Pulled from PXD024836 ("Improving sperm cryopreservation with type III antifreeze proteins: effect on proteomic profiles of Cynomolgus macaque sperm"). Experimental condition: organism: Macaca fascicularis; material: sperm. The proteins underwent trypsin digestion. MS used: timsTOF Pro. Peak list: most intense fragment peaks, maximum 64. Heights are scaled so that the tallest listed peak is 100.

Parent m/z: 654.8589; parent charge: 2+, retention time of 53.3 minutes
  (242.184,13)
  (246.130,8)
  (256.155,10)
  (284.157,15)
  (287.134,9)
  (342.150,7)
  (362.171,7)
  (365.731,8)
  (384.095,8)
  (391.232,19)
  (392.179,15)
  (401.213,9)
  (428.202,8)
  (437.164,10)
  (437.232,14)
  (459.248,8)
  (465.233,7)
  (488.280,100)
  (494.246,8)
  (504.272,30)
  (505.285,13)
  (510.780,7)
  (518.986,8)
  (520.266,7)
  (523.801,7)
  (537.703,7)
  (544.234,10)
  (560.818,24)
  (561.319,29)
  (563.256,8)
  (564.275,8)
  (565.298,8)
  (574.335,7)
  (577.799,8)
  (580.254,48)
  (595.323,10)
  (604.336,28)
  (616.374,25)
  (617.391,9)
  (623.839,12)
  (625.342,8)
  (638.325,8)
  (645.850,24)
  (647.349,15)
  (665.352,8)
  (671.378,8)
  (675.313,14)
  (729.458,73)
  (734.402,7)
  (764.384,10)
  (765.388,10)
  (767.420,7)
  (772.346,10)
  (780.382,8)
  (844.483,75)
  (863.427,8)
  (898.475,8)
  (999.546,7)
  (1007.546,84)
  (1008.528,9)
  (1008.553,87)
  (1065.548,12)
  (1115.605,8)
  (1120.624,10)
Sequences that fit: {"TSIYDIKPFPK": "confident, 99%"}
Modifications: none | Theoretical neutral mass: 1307.7125 Da | Intensity explained: 67% | Cleavages seen: 9 of 10 | Measured neutral mass: 1307.703 Da | Peptide ends: one end was not made by the enzyme | Residues the ladder does not order: P10-K11
What each peak is:
m/z 242.18: int. IK
m/z 284.16: b3-H2O+
m/z 391.23: y3+
m/z 392.18: int. IYD
m/z 437.23: a4+
m/z 465.23: b4+
m/z 488.28: y4+
m/z 504.27: y8++
m/z 560.82: y9++
m/z 561.32: y9++ 13C
m/z 580.25: b5+
m/z 595.32: y10-H2O++
m/z 604.34: y10++
m/z 616.37: y5+
m/z 645.85: precursor-H2O++
m/z 729.46: y6+
m/z 844.48: y7+
m/z 1007.55: y8+
m/z 1008.55: y8+ 13C
m/z 1065.55: b9+
m/z 1120.62: y9+